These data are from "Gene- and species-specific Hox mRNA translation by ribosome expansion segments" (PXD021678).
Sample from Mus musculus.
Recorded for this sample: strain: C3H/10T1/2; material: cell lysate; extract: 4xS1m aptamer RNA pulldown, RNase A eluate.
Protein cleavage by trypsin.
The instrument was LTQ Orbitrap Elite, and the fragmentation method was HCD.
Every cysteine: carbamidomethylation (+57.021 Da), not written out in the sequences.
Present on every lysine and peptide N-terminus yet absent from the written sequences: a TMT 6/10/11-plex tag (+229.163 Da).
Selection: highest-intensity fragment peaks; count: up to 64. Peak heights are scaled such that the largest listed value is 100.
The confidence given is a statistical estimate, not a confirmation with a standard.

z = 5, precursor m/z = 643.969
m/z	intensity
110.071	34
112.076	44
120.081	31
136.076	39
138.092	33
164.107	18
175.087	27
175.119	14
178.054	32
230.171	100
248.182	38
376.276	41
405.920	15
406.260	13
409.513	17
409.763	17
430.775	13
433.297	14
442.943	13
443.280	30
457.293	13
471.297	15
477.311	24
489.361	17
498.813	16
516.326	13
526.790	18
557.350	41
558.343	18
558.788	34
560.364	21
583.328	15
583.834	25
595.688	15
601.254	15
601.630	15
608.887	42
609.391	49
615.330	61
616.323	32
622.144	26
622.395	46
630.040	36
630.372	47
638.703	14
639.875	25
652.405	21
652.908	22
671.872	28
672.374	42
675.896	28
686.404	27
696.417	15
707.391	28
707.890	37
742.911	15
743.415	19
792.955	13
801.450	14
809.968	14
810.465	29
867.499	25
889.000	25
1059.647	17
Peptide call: M(ox)RYVASYLLAALGGNSSPSAKDIK (90%)
Modifications: oxidation on M1; Elemental formula: C135[13C]12H242N33[15N]3O41S; Monoisotopic mass: 3214.7993 Da; Intensity explained: 39%; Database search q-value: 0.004; Observed mass: 3214.809 Da
Explained peaks:
110.071	34	unassigned
112.076	44	unassigned
120.081	31	unassigned
136.076	39	immonium Y
138.092	33	unassigned
164.107	18	unassigned
175.087	27	unassigned
175.119	14	unassigned
178.054	32	unassigned
230.171	100	tag ion
248.182	38	unassigned
376.276	41	y1
405.920	15	unassigned
406.260	13	y7(3+)
409.513	17	unassigned
409.763	17	unassigned
430.775	13	unassigned
433.297	14	unassigned
442.943	13	unassigned
443.280	30	unassigned
457.293	13	unassigned
471.297	15	unassigned
477.311	24	unassigned
489.361	17	y2
498.813	16	unassigned
516.326	13	unassigned
526.790	18	unassigned
557.350	41	unassigned
558.343	18	unassigned
558.788	34	b7(2+)
560.364	21	y6(2+)
583.328	15	unassigned
583.834	25	unassigned
595.688	15	unassigned
601.254	15	unassigned
601.630	15	unassigned
608.887	42	y7(2+)
609.391	49	y7(2+) isotope
615.330	61	b8(2+)
616.323	32	unassigned
622.144	26	unassigned
622.395	46	unassigned
630.040	36	unassigned
630.372	47	unassigned
638.703	14	unassigned
639.875	25	unassigned
652.405	21	y8(2+)
652.908	22	y8(2+) isotope
671.872	28	b9(2+)
672.374	42	b9(2+) isotope
675.896	28	unassigned
686.404	27	unassigned
696.417	15	unassigned
707.391	28	b10(2+)
707.890	37	b10(2+) isotope
742.911	15	b11(2+)
743.415	19	b11(2+) isotope
792.955	13	unassigned
801.450	14	y12-NH3(2+)
809.968	14	y12(2+)
810.465	29	unassigned
867.499	25	unassigned
889.000	25	unassigned
1059.647	17	unassigned